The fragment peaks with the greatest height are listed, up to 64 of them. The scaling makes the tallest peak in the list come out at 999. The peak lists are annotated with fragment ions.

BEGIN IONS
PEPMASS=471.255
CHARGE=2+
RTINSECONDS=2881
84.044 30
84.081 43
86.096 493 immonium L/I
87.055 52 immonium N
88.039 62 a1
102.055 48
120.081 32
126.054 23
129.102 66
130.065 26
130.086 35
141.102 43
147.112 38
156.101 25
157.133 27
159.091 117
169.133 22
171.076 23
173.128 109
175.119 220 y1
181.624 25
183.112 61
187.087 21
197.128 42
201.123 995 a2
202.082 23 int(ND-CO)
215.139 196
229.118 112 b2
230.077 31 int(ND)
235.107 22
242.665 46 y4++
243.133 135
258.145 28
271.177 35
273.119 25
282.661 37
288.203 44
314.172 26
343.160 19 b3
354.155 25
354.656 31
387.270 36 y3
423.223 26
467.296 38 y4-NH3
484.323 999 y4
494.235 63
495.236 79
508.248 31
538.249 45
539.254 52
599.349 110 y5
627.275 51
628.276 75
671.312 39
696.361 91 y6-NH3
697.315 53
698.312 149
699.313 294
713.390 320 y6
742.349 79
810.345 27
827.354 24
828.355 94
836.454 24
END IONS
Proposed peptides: {"DLNDPLVR": "fairly confident, 95%"}
Modified residues: none
Explained intensity: 58%
Bond coverage: 5 of 7
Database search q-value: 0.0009
Order not fixed by the main ion series: D1-L2, L6-V7

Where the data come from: The sample is from Arabidopsis thaliana. Conditions of this sample: genotype: DCS3 overexpression (HA tag); treatment: immunoprecipitation bait DCS3 (HA tag). Protease: trypsin. Instrument = Orbitrap Fusion; fragmentation = HCD.